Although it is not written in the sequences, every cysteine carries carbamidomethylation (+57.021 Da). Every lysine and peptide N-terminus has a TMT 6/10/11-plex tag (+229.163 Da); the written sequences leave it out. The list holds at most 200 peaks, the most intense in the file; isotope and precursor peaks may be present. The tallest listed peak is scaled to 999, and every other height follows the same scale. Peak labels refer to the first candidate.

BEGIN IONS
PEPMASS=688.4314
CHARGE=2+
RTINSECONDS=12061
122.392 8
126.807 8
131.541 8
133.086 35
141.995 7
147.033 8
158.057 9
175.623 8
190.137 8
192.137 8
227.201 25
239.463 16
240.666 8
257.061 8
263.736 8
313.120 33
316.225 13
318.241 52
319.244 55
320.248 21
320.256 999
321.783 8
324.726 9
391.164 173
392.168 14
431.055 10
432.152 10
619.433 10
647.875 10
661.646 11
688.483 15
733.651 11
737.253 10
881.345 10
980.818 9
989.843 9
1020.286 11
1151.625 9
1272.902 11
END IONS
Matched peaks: none
Candidate: no peptide assigned
Precursor neutral mass: 1374.848 Da

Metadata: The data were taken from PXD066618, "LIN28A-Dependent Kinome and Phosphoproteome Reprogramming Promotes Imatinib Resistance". Source species: Homo sapiens. Sample conditions: material: cells; medium: IMDM with GlutaMAX and 10% fetal bovine serum; extract: pSer/pThr phosphopeptides (Ti4+-IMAC). The digesting enzyme was trypsin. MS/MS on Q Exactive Plus, fragmentation by HCD.